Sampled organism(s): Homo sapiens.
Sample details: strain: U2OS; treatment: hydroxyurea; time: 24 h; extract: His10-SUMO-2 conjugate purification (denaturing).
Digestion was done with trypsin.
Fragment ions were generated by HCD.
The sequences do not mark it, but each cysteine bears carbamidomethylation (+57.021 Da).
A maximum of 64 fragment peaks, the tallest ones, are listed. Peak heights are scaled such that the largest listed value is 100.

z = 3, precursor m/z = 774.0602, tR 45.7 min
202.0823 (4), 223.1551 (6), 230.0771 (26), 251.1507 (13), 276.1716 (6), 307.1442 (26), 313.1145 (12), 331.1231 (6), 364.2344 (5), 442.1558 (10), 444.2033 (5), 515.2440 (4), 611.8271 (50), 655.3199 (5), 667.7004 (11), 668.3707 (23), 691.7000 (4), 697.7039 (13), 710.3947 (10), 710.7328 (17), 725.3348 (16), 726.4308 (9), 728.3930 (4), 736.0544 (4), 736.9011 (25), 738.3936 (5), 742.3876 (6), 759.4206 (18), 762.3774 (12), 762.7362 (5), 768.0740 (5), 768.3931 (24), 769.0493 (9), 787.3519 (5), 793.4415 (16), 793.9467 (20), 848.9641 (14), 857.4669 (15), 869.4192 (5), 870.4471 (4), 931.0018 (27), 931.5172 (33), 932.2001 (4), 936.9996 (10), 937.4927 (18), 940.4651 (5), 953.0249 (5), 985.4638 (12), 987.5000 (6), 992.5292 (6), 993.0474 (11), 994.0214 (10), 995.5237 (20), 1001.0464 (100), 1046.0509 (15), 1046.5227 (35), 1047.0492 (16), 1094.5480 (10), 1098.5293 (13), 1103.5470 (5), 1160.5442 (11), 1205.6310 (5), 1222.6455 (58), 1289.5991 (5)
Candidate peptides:
1. NDTEFQLHIPVQRQVAHCK - secure
Error: +2.0 ppm
Explained intensity: 53%
Backbone bonds with an ion: 11 of 18
Source protein: Highly divergent homeobox (HDX, Q7Z353)
Protein positions: 145-163
Organism: Homo sapiens
Neutral mass: 2319.159 Da
Order taken from the database: N1-D2, P10-V15, C18-K19
Fragment assignments:
  202.0823 a2
  223.1551 int(LH-CO)
  230.0771 b2
  251.1507 int(LH)
  307.1442 y2
  313.1145 b3-H2O
  331.1231 b3
  364.2344 int(LHI)
  442.1558 b4-H2O
  444.2033 y3
  515.2440 y4
  611.8271 y10++
  668.3707 y11++
  697.7039 y17+++
  725.3348 y6-NH3
  728.3930 y12-NH3++
  736.9011 y12++
  768.3931 precursor-NH3+++
  793.4415 y13++
  793.9467 y13++ M+1
  848.9641 y14-NH3++
  857.4669 y14++
  931.0018 y15++
  995.5237 y16++
  1046.0509 y17++
  1094.5480 y18-H2O++
  1098.5293 b9
  1205.6310 y10-NH3
  1222.6455 y10